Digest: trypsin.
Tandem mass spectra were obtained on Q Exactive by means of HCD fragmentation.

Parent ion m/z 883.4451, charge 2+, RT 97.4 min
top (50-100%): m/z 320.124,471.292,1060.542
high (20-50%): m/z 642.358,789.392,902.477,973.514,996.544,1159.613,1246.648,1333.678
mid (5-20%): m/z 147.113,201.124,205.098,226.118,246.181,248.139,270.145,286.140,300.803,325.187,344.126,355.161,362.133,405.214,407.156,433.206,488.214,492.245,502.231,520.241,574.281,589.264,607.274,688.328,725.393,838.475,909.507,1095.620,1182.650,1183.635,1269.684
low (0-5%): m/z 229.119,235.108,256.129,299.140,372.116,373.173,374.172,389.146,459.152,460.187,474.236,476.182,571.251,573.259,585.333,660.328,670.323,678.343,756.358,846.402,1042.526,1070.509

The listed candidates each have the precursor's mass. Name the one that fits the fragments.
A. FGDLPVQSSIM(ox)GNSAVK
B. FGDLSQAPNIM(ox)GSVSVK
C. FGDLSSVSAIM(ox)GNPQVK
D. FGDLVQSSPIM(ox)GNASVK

C - FGDLSSVSAIM(ox)GNPQVK. Matched fragment ions of the b and y series: 6 for A, 8 for B, 17 for C and 7 for D.

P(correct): 0.99
Peaks accounted for: 147.113 y1, 201.124 internal-LS, 205.098 b2, 226.118 internal-PQ, 229.119 internal-DL, 246.181 y2, 286.140 internal-GDL, 320.124 b3, 325.187 internal-PQV, 373.173 internal-GDLS, 405.214 a4, 433.206 b4, 471.292 y4, 492.245 a5, 502.231 b5-H2O, 520.241 b5, 585.333 y5, 589.264 b6-H2O, 607.274 b6, 642.358 y6, 688.328 b7-H2O, 725.393 y7-CH4SO, 789.392 y7, 838.475 y8-CH4SO, 846.402 b9-H2O, 902.477 y8, 973.514 y9, 996.544 y10-CH4SO, 1042.526 y10-H2O, 1060.542 y10, 1095.620 y11-CH4SO, 1159.613 y11, 1182.650 y12-CH4SO, 1246.648 y12, 1269.684 y13-CH4SO, 1333.678 y13